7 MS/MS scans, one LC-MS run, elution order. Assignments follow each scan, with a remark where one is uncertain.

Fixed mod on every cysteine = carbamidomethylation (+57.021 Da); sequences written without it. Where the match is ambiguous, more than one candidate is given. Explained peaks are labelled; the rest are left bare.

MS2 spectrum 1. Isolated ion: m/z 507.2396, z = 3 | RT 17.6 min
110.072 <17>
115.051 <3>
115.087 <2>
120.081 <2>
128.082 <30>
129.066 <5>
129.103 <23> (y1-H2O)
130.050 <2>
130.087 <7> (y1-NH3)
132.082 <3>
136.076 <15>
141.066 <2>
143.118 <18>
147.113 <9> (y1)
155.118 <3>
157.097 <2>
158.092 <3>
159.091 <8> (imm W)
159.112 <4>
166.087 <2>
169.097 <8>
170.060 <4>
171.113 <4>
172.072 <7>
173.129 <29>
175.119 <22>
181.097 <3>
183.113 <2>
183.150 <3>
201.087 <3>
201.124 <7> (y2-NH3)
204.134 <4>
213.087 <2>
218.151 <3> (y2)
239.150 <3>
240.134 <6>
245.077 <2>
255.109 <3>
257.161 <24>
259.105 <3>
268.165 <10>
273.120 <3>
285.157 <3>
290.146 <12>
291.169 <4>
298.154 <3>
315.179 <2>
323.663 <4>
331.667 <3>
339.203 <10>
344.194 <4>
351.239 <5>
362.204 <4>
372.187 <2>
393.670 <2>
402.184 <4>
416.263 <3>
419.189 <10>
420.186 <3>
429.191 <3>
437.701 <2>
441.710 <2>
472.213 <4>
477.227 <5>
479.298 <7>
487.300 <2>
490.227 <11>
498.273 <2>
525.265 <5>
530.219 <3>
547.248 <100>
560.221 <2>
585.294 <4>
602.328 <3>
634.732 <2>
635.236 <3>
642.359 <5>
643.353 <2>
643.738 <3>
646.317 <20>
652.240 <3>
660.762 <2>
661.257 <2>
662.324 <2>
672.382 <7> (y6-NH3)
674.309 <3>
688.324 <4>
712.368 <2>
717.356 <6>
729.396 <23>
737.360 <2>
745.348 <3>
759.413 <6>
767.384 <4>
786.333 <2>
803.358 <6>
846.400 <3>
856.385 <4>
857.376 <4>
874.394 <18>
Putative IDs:
#1 QENESQDWATLAK 60%
Observed mass: 1518.697 Da

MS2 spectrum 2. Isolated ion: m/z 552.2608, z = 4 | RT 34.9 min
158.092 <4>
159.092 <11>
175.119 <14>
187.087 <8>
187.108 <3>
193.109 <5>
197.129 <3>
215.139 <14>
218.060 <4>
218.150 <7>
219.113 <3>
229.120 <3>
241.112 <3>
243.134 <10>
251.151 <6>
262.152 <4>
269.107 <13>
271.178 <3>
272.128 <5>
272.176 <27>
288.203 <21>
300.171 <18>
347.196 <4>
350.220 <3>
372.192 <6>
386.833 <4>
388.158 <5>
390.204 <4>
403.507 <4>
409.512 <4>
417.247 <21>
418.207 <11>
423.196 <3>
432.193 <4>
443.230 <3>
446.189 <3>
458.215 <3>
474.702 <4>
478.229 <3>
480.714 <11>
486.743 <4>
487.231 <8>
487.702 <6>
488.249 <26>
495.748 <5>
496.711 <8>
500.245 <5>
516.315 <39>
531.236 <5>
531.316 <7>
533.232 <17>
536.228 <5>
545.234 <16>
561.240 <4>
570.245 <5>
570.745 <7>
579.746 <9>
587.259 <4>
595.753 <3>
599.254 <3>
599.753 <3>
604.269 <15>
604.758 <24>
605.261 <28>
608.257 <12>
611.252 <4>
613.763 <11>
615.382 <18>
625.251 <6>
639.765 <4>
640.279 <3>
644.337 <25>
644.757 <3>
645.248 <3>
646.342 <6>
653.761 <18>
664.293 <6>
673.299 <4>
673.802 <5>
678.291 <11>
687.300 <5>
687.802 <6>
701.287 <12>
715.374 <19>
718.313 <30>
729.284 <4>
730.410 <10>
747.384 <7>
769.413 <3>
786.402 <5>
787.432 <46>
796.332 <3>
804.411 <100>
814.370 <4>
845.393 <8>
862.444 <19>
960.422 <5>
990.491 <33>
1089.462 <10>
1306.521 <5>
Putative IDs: unassigned
Observed mass: 2205.014 Da

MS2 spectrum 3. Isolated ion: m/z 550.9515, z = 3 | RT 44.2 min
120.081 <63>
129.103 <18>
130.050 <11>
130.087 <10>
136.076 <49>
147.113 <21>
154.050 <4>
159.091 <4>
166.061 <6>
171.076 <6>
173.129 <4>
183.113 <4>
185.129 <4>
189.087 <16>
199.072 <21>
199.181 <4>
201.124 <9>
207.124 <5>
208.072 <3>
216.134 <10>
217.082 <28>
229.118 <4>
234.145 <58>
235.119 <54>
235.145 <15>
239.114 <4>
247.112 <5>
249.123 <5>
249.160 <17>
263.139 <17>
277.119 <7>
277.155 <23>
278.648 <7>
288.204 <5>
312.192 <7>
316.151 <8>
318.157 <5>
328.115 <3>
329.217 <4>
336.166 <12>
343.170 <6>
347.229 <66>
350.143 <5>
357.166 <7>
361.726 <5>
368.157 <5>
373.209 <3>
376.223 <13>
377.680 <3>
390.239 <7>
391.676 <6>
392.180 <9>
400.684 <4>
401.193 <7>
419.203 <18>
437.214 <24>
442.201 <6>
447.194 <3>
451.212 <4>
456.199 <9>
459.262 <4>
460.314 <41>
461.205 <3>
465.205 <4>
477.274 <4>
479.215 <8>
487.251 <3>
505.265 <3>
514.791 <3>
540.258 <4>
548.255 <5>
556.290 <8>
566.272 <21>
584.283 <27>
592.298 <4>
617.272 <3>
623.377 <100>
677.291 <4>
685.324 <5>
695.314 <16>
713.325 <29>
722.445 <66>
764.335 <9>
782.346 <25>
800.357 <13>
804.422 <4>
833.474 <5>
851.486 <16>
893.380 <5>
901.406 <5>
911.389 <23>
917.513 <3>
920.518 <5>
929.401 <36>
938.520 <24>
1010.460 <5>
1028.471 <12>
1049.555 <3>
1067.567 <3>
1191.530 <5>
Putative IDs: none found
Observed mass: 1649.833 Da

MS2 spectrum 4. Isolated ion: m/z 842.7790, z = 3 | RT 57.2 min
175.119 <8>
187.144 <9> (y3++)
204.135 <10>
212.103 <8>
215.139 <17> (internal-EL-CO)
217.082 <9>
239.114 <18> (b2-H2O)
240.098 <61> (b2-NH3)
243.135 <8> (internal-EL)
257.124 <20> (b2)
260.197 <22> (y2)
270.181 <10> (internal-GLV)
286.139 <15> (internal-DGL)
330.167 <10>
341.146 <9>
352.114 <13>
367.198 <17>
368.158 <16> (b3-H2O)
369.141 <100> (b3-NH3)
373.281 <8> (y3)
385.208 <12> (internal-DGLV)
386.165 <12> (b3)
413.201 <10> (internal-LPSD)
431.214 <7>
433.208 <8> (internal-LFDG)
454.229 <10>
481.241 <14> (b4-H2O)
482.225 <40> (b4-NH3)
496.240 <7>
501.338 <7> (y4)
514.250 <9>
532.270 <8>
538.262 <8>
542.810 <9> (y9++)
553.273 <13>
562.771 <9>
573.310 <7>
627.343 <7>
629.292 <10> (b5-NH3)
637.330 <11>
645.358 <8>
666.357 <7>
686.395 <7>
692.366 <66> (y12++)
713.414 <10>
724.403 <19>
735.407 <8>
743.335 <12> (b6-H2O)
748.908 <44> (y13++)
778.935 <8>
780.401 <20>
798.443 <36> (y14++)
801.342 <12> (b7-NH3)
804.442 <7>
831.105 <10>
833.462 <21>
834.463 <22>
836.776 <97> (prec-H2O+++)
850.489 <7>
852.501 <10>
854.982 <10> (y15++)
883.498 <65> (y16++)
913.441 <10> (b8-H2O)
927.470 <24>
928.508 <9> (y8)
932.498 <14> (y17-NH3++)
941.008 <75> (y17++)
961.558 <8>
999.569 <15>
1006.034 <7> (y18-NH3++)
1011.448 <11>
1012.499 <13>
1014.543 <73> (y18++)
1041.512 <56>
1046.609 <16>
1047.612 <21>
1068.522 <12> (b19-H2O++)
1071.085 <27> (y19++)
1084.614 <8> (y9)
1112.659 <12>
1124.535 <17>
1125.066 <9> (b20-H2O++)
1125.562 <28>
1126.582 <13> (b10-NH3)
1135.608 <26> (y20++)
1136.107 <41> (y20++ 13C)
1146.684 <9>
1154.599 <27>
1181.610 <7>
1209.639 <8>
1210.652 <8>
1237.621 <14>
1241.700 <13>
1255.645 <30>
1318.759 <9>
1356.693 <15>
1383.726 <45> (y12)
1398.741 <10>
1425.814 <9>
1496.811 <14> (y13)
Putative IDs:
#1 QQELFDGLVLPSDRPSNEQLIK 99%
Elemental formula: C111H180N30O37 | Mass error: +1.0 ppm | Observed mass: 2525.315 Da | Order not shown by the fragments: P11-D13, P15-E18, I21-K22
Apparently also in the isolation window: TDLTTLNFNLSGAYR [z=2] - 175.119 is y1 | 217.082 is b2 | 330.167 is b3 | 431.214 is b4 | 553.273 is y5 | 666.357 is y6 | 780.401 is y7 | 927.470 is y8 | 1041.512 is y9 | 1154.599 is y10 | 1255.645 is y11 | 1356.693 is y12

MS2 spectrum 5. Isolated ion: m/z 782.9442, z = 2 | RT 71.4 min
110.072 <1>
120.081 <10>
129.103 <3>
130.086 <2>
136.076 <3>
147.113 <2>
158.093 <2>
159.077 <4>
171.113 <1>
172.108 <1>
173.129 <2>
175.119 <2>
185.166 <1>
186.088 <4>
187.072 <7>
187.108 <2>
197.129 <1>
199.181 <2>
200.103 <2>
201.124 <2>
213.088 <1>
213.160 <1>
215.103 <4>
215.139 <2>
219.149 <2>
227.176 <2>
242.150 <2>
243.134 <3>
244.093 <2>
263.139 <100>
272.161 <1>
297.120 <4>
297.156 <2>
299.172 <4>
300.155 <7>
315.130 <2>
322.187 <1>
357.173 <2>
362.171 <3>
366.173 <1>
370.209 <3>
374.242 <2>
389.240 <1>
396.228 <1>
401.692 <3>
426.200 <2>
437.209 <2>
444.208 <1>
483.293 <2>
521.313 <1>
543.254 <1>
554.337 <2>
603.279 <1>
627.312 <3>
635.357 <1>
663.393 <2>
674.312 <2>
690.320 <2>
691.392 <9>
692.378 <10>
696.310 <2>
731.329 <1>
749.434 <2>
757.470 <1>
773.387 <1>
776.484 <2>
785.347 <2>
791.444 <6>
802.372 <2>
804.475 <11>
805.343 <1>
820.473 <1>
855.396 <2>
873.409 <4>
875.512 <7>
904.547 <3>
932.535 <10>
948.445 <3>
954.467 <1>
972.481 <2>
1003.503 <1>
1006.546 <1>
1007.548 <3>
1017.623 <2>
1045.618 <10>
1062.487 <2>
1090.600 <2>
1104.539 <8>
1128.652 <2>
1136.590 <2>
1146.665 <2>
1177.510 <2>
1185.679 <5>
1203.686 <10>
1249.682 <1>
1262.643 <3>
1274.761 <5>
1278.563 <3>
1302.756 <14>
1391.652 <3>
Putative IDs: unknown
Observed mass: 1563.874 Da

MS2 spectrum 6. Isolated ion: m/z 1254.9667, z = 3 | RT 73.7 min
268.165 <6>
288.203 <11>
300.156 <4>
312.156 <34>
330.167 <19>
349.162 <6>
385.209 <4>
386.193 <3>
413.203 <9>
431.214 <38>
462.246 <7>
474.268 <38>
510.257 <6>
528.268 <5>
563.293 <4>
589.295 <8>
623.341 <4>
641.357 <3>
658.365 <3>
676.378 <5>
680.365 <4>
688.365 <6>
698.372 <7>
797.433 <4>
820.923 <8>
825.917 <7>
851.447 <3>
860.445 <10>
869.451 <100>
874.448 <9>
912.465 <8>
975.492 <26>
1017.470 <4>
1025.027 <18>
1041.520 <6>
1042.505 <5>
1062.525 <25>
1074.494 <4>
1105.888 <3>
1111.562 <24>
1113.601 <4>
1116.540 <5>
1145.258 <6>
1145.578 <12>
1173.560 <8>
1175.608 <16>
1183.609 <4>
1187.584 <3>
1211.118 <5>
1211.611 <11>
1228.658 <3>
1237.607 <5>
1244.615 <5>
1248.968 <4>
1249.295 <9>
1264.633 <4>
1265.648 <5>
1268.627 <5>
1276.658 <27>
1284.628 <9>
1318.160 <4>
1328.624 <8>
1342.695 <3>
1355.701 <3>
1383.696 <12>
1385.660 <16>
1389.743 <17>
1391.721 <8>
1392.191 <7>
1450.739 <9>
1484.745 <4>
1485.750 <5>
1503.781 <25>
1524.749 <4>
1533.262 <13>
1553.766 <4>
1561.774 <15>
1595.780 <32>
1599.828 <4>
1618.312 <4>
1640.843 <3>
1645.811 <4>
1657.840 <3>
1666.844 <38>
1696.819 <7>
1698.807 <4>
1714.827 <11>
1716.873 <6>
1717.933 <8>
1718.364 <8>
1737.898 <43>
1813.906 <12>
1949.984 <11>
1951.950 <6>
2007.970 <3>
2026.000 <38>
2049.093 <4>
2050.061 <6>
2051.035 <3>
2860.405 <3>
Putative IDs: unidentified
Observed mass: 3761.878 Da

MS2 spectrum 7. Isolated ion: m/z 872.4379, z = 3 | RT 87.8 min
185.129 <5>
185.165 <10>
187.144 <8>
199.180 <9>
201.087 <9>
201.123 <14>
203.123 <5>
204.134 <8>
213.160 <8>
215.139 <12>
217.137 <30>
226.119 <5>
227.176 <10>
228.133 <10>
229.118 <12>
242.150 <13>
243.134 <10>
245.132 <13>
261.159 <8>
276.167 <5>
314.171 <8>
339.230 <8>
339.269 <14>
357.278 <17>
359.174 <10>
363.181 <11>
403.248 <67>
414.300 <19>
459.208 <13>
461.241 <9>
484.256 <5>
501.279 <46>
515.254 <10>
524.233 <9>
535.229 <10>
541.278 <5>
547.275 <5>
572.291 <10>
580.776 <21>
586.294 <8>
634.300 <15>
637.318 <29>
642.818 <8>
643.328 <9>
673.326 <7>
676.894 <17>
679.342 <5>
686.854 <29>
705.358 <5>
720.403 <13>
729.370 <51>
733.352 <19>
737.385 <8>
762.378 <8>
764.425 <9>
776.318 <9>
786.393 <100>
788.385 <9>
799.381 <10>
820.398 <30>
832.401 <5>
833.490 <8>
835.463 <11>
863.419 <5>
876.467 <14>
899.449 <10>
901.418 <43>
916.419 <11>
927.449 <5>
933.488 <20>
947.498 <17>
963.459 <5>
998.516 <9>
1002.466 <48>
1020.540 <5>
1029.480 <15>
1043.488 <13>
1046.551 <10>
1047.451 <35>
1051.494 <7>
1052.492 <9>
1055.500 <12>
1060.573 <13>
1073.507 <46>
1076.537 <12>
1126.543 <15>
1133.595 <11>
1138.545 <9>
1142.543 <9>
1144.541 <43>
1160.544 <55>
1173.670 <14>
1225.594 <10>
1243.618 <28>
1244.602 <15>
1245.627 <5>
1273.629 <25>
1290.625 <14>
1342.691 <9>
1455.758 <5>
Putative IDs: not identified
Observed mass: 2614.292 Da

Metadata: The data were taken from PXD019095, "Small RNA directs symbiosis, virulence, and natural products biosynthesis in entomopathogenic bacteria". Species: Photorhabdus laumondii. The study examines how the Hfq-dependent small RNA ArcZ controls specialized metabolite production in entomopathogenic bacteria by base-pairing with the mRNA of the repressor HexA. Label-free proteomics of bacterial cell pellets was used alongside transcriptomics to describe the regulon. Cell pellets lysed in deoxycholate buffer, reduced with TCEP, alkylated with chloroacetamide, trypsin digested, desalted on C18 spin columns; nanoLC C18 30 min gradient on Q Exactive Plus, label-free quantification. Proteins were cut into peptides with trypsin.